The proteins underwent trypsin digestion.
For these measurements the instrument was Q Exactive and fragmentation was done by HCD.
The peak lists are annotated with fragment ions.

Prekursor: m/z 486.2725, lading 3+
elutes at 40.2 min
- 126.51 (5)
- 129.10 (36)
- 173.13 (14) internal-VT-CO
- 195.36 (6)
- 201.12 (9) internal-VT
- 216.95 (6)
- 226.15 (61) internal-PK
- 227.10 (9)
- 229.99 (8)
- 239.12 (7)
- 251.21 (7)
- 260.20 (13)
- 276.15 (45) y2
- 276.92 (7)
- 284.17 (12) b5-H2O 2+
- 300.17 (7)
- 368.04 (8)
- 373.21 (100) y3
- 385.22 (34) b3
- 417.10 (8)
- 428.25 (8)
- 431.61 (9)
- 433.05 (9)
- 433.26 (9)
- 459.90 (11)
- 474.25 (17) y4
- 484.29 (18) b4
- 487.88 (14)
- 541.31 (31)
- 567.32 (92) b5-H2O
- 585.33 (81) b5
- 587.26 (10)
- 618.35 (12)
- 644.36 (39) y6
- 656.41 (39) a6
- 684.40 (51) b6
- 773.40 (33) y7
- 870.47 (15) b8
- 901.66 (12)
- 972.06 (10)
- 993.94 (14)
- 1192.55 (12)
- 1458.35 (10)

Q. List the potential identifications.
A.
#1 RVEVTVEGITPKE 0.99

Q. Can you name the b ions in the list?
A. b3, b4, b5, b6 and b8.

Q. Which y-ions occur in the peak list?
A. y2, y3, y4, y6 and y7.

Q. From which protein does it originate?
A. OmpA-like domain-containing protein (THSYN_05430, A0A2K8U4C5), residues 340 to 352.